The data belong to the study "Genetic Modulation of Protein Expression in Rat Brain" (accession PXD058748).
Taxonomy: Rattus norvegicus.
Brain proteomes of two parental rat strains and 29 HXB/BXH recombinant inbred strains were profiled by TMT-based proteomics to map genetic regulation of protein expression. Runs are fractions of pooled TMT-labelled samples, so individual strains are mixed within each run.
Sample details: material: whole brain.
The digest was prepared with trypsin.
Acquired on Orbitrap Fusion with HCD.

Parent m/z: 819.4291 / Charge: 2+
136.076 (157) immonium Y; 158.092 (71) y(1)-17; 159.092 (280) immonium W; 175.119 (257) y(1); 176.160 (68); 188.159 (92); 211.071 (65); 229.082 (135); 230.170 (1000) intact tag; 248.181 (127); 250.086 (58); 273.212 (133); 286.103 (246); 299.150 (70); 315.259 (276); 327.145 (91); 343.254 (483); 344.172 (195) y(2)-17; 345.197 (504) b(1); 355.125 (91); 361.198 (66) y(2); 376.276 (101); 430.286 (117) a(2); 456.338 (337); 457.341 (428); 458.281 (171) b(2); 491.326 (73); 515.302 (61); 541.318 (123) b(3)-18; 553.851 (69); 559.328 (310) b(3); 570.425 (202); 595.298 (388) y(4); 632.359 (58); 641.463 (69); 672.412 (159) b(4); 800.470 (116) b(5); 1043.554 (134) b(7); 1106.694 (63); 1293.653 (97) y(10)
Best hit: (tmt)-DITLQQDAYWR
Reliability: 99%
Could also be: none close
Modifications: a TMT 6/10/11-plex tag on the N-terminus; Formula: C71[13C]4H113N18[15N]O22; Monoisotopic mass: 1636.8412 Da; Intensity explained: 55%; Backbone bonds with an ion: 8 of 10; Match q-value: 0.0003; Order not shown by the fragments: Q6-D7, A8-Y9